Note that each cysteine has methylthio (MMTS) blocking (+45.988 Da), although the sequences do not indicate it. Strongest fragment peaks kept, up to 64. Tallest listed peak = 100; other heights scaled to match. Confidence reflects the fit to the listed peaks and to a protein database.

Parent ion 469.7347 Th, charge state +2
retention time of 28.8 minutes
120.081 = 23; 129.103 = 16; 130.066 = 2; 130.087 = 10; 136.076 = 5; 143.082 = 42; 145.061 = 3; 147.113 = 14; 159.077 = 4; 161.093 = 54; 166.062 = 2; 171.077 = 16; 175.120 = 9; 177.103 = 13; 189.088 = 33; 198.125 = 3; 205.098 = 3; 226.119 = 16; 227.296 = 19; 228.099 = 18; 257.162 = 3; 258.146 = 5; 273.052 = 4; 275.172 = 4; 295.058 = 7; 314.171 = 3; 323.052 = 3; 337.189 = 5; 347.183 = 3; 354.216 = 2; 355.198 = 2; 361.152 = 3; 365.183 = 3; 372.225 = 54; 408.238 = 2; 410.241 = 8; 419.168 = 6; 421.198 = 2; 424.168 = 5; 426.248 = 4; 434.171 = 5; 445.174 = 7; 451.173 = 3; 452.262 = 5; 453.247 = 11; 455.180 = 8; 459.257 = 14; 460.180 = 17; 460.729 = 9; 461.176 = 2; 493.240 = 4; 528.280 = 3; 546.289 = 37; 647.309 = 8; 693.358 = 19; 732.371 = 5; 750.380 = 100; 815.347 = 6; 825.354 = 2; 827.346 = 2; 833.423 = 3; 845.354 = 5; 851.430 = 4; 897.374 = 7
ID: STGFSSPQK [99%]
Chemical formula: C40H63N11O15
Monoisotopic mass: 937.4505 Da
Error: +4.6 ppm
Share of listed intensity explained: 68%
Cleavages seen: 8 of 8
Residues whose order the peaks leave open: none
Interpreted peaks: 147.113 -> y1; 275.172 -> y2; 372.225 -> y3; 459.257 -> y4; 546.289 -> y5; 693.358 -> y6; 347.183 -> y6++; 750.380 -> y7; 851.430 -> y8; 189.088 -> b2; 129.103 -> y1-H2O; 130.087 -> y1-NH3; 257.162 -> y2-H2O; 258.146 -> y2-NH3; 354.216 -> y3-H2O; 355.198 -> y3-NH3; 528.280 -> y5-H2O; 732.371 -> y7-H2O; 833.423 -> y8-H2O; 171.077 -> b2-H2O; 228.099 -> b3-H2O; 161.093 -> a2; 460.729 -> precursor-H2O++; 159.077 -> internal TG; 177.103 -> internal GF-CO; 198.125 -> internal PQ-CO; 205.098 -> internal GF; 226.119 -> internal PQ; 120.081 -> imm(F)

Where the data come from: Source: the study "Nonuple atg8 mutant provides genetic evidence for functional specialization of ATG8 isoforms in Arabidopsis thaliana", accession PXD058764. Taxon: Arabidopsis thaliana. Enzymatic digestion was performed using trypsin. The spectra come from Orbitrap Exploris 480, and fragmentation was by HCD.